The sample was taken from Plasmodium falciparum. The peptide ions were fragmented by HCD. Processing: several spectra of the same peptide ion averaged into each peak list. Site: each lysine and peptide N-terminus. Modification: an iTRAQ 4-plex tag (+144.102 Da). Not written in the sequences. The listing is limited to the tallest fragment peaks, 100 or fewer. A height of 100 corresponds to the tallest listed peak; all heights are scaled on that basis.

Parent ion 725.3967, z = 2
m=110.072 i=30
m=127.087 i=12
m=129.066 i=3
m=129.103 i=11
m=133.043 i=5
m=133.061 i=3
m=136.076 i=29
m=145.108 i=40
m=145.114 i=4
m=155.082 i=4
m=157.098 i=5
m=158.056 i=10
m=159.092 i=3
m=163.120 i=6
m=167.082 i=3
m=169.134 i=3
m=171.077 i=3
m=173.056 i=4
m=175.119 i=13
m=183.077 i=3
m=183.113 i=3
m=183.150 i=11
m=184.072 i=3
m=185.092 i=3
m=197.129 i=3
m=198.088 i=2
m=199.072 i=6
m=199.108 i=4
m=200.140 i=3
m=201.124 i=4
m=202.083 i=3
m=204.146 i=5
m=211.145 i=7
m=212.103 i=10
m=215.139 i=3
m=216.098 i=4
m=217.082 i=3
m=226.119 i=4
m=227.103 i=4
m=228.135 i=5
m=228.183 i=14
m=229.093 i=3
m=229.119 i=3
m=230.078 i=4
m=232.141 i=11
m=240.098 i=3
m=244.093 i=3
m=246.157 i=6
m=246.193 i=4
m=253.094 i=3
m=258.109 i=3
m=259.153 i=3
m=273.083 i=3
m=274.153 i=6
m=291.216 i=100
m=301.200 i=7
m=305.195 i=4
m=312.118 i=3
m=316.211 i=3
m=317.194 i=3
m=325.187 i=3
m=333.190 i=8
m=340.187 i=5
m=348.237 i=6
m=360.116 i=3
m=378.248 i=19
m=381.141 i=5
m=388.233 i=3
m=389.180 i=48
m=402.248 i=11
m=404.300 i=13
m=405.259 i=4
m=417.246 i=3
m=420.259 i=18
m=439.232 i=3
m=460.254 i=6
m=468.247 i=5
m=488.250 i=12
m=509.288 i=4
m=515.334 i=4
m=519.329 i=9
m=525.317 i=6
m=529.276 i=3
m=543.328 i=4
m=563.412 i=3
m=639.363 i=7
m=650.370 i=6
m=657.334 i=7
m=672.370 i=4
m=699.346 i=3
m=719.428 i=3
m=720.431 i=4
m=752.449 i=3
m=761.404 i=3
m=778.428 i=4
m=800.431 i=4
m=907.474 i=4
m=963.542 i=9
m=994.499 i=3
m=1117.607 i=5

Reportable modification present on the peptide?
No modification to report.

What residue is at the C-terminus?
K (lysine).

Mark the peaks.
291.216 -> y1+ +K, 420.259 -> y2+ +E, 519.329 -> y3+ +V, 650.370 -> y4+ +M, 778.428 -> y5+ +Q, 907.474 -> y6+ +E, 1117.607 -> y8+ +PL, 232.141 -> b1+ +S, 333.190 -> b2+ +T, 543.328 -> b4+ +PL, 672.370 -> b5+ +E, 800.431 -> b6+ +Q, 761.404 -> y5-NH3+, 525.317 -> b4-H2O+, 204.146 -> a1+, 305.195 -> a2+, 402.248 -> a3+, 515.334 -> a4+, 340.187 -> int(PLE), 468.247 -> int(PLEQ), 145.108 -> intact tag

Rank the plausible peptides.
* STPLEQMVEK	0.99